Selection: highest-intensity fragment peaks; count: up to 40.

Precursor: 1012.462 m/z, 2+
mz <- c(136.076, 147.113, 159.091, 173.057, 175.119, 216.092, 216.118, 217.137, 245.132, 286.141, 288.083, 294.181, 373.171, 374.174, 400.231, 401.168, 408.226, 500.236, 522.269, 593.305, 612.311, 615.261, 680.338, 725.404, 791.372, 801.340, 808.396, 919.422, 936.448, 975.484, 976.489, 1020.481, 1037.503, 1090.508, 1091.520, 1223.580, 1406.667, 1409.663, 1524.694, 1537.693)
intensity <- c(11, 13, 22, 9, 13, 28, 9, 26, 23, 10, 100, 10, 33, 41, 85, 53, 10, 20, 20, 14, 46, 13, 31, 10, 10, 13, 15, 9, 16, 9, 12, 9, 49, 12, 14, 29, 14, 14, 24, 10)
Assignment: DGDLVDWWTQQSANNFK
Posterior probability: 99%
Matched intensity: 60%
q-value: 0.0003
Protein's organism: Mus musculus
Neutral mass: 2022.909 Da
Assignments: 147.113 is y1, 294.181 is y2, 408.226 is y3, 522.269 is y4, 593.305 is y5, 680.338 is y6, 808.396 is y7, 936.448 is y8, 1037.503 is y9, 1223.580 is y10, 1409.663 is y11, 1524.694 is y12, 173.057 is b2, 288.083 is b3, 401.168 is b4, 500.236 is b5, 615.261 is b6, 801.340 is b7, 791.372 is y7-NH3, 919.422 is y8-NH3, 1020.481 is y9-NH3, 373.171 is a4, 286.141 is internal-GDL, 159.091 is W immonium

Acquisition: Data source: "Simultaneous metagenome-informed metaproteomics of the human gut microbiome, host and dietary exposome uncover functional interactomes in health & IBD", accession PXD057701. The study's record names Homo sapiens and Mus musculus. Peptides were generated by digestion with trypsin. Fragmentation type: HCD.